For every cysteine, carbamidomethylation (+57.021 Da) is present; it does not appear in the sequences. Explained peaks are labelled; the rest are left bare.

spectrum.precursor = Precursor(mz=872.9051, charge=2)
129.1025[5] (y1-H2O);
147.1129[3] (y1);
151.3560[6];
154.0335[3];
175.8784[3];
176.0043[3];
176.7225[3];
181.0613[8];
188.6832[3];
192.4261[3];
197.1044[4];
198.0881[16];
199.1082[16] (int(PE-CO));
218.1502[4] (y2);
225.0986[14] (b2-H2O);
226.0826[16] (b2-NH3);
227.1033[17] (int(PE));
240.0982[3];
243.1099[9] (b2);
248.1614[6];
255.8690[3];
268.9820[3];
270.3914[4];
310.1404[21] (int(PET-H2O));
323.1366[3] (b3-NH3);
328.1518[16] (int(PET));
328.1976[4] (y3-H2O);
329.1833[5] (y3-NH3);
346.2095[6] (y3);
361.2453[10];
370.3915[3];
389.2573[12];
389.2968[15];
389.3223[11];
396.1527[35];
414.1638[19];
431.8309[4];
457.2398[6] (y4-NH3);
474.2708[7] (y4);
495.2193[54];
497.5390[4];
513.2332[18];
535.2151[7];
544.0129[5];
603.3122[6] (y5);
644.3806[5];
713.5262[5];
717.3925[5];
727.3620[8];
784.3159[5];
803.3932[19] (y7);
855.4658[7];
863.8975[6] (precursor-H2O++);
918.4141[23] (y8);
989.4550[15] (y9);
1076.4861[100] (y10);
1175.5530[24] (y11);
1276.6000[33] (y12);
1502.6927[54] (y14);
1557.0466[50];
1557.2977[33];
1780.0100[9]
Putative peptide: QNPETVSADEAEQQAK - firm, 99%
Mods: none; Chemical formula: C70H113N21O31; Monoisotopic mass: 1743.7911 Da; Share of listed intensity explained: 52%; Cleavages seen: 12 of 15; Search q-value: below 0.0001; Precursor neutral mass: 1743.796 Da

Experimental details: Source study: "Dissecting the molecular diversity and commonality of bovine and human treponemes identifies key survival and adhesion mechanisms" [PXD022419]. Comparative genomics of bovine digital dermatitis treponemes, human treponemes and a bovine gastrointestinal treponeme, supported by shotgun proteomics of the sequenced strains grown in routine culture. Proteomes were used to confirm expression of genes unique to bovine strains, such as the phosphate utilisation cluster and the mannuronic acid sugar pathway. Sample details: organism: Treponema phagedenis; material: cell pellet. Proteolysis: trypsin. Which instrument? Q Exactive.